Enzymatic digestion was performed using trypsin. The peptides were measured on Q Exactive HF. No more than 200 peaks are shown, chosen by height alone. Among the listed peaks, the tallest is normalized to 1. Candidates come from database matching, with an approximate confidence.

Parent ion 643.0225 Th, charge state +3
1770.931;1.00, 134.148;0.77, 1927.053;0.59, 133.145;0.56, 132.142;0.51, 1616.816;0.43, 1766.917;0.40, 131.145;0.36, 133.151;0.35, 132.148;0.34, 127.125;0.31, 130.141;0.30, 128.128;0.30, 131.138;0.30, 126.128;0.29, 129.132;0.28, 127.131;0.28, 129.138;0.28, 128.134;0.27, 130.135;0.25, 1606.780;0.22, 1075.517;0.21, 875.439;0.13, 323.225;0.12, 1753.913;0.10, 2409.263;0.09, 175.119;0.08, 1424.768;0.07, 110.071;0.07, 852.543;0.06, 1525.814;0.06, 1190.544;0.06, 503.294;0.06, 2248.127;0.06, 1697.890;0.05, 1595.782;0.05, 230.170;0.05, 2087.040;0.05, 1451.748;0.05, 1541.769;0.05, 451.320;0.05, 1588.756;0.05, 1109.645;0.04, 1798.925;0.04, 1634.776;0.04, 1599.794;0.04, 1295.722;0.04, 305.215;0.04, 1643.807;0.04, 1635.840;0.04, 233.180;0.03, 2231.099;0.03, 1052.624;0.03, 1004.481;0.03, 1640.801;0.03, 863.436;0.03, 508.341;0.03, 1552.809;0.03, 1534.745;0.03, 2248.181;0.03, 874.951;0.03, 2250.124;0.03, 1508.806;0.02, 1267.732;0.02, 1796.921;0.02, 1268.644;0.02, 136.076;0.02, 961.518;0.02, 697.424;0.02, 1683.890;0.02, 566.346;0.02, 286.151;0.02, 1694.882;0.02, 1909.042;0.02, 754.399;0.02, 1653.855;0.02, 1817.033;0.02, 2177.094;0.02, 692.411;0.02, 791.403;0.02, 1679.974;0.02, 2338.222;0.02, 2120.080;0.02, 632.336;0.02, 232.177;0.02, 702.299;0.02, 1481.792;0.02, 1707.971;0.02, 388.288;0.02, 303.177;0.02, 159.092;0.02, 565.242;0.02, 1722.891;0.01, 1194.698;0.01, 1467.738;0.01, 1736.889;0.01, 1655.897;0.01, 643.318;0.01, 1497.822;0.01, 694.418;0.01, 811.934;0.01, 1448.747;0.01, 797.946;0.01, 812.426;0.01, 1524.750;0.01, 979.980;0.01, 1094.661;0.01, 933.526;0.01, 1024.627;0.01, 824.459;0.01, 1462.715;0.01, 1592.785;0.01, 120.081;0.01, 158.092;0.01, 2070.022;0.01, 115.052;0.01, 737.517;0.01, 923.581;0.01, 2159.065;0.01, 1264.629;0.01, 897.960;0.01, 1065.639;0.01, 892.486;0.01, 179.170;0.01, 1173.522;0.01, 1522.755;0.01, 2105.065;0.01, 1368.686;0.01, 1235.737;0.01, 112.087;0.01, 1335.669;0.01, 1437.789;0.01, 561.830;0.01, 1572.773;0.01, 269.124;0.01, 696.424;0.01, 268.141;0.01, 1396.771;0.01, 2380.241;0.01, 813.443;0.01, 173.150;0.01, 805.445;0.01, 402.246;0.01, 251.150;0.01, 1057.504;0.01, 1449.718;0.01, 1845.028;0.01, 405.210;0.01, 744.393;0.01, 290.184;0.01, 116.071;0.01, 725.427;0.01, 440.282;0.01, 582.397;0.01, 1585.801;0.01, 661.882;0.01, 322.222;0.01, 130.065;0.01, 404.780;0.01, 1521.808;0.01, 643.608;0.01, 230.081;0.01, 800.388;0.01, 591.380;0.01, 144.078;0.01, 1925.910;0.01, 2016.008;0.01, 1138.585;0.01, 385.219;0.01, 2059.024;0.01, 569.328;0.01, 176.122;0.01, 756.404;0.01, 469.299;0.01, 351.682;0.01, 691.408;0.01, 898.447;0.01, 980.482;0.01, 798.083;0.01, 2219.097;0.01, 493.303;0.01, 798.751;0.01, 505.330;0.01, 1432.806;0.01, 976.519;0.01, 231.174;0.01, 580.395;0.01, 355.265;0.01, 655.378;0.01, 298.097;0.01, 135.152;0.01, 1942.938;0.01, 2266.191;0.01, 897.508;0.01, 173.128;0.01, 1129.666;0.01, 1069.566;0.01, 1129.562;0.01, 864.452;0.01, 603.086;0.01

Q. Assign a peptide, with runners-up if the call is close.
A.
- [+304.2071]-K[+304.2071]DAEGWETVQR	near certain, 99%

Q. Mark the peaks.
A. 112.087: imm R-NH3; 126.128: reporter; 127.125: reporter; 127.131: reporter; 128.128: reporter; 128.134: reporter; 129.132: reporter; 129.138: reporter; 130.135: reporter; 130.141: reporter; 131.138: reporter; 131.145: reporter; 132.142: reporter; 132.148: reporter; 133.145: reporter; 133.151: reporter; 134.148: reporter; 135.152: reporter; 158.092: y1-NH3; 159.092: imm W; 175.119: y1; 176.122: y1 isotope; 286.151: y2-NH3; 303.177: y2; 305.215: tag ion; 385.219: y3-NH3; 402.246: y3; 503.294: y4; 632.336: y5; 737.517: b1; 754.399: b8-H2O(2+); 852.543: b2; 875.439: y7; 923.581: b3; 1004.481: y8; 1024.627: a4; 1052.624: b4; 1057.504: y9-H2O; 1075.517: y9; 1109.645: b5; 1173.522: y10-NH3; 1190.544: y10; 1267.732: a6; 1295.722: b6; 1396.771: a7; 1424.768: b7; 1497.822: a8; 1525.814: b8; 1927.053: prec

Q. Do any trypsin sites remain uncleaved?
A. 1, on the C-terminal side of K1.

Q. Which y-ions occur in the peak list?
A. y1, y2, y3, y4, y5, y7, y8, y9 and y10.

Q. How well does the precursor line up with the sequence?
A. By calculation the m/z is 643.0225, which means an error of 0.0 ppm.

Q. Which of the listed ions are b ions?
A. b1, b2, b3, b4, b5, b6, b7 and b8.